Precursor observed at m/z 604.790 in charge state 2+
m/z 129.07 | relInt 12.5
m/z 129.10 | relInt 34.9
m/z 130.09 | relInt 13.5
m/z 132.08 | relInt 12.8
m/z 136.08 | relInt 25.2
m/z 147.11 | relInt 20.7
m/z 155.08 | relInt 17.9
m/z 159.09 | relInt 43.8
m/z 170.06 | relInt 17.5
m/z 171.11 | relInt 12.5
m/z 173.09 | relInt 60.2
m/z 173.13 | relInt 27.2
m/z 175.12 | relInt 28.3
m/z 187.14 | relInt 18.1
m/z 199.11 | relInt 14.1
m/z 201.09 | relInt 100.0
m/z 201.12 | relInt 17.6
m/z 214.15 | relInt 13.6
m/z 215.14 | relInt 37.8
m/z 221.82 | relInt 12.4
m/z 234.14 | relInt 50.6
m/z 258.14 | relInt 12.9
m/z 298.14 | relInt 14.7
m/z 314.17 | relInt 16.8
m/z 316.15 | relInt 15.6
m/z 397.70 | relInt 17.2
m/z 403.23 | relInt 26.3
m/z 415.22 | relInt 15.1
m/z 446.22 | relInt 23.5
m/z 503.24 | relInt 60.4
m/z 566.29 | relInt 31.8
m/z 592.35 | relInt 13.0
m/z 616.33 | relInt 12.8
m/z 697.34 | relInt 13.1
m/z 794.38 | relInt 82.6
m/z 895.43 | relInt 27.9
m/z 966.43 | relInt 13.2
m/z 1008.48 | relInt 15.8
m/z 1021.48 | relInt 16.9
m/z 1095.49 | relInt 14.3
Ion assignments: 129.10 y1-H2O, 130.09 y1-NH3, 136.08 immonium Y, 147.11 y1, 173.13 a2, 201.12 b2, 234.14 y2, 298.14 b3-H2O, 316.15 b3, 446.22 y4, 503.24 y5, 616.33 y6, 1095.49 y10
ID: LSDYNIGPN(+0.98)SK - confident, 99%
Modifications: deamidation on N9
Molecular formula: C52H81N13O20
Calculated monoisotopic mass: 1207.5721 Da
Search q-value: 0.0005
Order not fixed by the main ion series: Y4-N5, P8-N9

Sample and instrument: The sample is from Mus musculus. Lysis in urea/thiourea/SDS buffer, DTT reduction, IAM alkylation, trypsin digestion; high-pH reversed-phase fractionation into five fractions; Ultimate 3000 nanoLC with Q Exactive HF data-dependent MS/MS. Sample details: material: male germ cells; fraction: fraction 1. Proteins were cut into peptides with trypsin. Setup: Q Exactive HF, HCD.